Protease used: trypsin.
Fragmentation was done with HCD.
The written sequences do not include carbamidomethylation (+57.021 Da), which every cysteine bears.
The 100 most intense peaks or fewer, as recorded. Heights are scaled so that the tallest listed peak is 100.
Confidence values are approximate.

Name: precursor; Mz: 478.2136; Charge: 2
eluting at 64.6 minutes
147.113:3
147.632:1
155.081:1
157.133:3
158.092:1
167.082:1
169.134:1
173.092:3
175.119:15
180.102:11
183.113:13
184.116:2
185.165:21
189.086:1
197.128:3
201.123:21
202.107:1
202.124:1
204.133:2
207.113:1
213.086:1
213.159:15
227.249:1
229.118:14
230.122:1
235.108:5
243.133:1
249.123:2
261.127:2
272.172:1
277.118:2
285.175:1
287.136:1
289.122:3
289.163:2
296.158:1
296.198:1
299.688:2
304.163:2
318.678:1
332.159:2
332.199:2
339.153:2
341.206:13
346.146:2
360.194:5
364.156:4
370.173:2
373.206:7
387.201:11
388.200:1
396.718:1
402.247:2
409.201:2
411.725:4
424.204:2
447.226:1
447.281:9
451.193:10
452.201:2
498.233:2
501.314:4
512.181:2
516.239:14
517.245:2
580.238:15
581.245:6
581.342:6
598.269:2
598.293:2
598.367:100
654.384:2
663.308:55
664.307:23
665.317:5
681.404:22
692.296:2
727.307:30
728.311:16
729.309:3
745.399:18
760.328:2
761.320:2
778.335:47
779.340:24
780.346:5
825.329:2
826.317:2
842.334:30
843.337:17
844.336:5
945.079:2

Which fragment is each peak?
158.092: y1-NH3, 175.119: y1, 201.123: a2, 202.124: a2 isotope, 229.118: b2, 230.122: b2 isotope, 287.136: y2-NH3, 304.163: y2, 332.159: y5-CH4SO++, 364.156: y5++, 387.201: y3-CH4SO, 451.193: y3, 516.239: y4-CH4SO, 517.245: y4-CH4SO isotope, 580.238: y4, 581.245: y4 isotope, 663.308: y5-CH4SO, 664.307: y5-CH4SO isotope, 665.317: y5-CH4SO 2nd isotope, 727.307: y5, 728.311: y5 isotope, 729.309: y5 2nd isotope, 778.335: y6-CH4SO, 779.340: y6-CH4SO isotope, 780.346: y6-CH4SO 2nd isotope, 842.334: y6, 843.337: y6 isotope, 844.336: y6 2nd isotope

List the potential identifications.
LDFEM[Oxidation]ER [confident]

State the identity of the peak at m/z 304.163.
The ion y2 accounts for m/z 304.163: the last 2 residues (ER), charge 1+.